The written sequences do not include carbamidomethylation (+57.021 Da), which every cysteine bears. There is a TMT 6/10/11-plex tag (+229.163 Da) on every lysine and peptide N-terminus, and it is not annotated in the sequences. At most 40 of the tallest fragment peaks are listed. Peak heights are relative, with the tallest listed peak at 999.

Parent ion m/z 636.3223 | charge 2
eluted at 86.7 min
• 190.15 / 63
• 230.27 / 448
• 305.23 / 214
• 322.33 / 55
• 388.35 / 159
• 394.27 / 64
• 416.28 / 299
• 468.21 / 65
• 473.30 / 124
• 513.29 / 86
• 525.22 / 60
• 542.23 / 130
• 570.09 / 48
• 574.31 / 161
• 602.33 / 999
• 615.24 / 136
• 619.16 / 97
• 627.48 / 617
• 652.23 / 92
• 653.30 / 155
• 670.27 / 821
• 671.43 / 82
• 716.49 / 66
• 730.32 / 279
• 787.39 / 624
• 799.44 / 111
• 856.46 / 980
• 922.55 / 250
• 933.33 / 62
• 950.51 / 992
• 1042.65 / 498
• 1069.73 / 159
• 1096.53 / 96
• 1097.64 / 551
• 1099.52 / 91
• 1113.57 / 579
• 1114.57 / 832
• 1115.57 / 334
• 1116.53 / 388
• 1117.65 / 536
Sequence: WGEQGYFR - confident, 99%
Modified residues: only the fixed ones
Monoisotopic mass: 1270.6298 Da
Precursor mass error: +0.2 ppm
Explained intensity: 61%
Backbone bonds with an ion: 7 of 7
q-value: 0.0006
Protein's organism: Paratrimastix pyriformis
Precursor neutral mass: 1270.630 Da
Stretches of unproven order: none
Peak assignments:
b3 602.33
b6 950.51
y7 856.46
y5 670.27
b5 787.39
p-H2O 2+ 627.48
b7 1097.64
b1 416.28
b4 730.32
y2-NH3 305.23
a3 574.31
a1 388.35
y5-NH3 653.30
y4 542.23
b2 473.30
y6 799.44
y5 M+1 671.43
y3-NH3 468.21
b6-NH3 933.33
y4-NH3 525.22
y2 322.33

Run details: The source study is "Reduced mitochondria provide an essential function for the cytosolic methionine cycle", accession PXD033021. The sample was sourced from Paratrimastix pyriformis. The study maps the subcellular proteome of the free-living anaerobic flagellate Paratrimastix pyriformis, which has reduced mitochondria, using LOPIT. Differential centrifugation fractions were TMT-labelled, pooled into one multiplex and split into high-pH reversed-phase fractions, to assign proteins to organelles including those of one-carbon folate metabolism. Recorded for this sample: material: cells; tmt channels: differential centrifugation subcellular fractions (LOPIT). The proteins had been digested by trypsin. The peptide ions were fragmented by CID; the mass spectrometer was Orbitrap Fusion. Expect fragment mass errors of up to 0.5 m/z.